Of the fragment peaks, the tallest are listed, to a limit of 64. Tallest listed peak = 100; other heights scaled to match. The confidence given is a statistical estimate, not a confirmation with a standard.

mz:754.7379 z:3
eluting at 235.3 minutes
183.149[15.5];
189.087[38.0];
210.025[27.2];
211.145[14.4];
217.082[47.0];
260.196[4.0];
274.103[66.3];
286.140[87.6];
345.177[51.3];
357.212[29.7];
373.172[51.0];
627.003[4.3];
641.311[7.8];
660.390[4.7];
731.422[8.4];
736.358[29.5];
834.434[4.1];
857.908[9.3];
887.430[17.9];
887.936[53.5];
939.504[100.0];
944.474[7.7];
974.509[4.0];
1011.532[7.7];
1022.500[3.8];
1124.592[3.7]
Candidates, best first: {"LGDVPLDSLDLLFKPEYATR": 0.90}
Molecular formula: C104H164N24O32; Precursor mass error: -1.1 ppm; Explained intensity: 34%; Protein match: Putrescine-binding periplasmic protein (PP_2195, Q88KU4); Residues: 145-164; Organism: Pseudomonas putida
Fragment assignments: y6 at 736.358, y8 +FK at 1011.532, y9 +L at 1124.592, y14++ at 834.434, y16++ +PL at 939.504, b3 +LGD at 286.140, int PLDSLD at 641.311

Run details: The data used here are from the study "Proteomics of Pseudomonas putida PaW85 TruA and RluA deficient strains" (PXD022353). Organism of origin: Pseudomonas putida KT2440. Sample conditions: strain: PaW85 (KT2440 isogenic); material: whole cells; genotype: rluA deletion; medium: M9 glucose + casamino acids; time: mid-log phase. Proteolytic enzyme: trypsin. The instrument used was LTQ Orbitrap XL.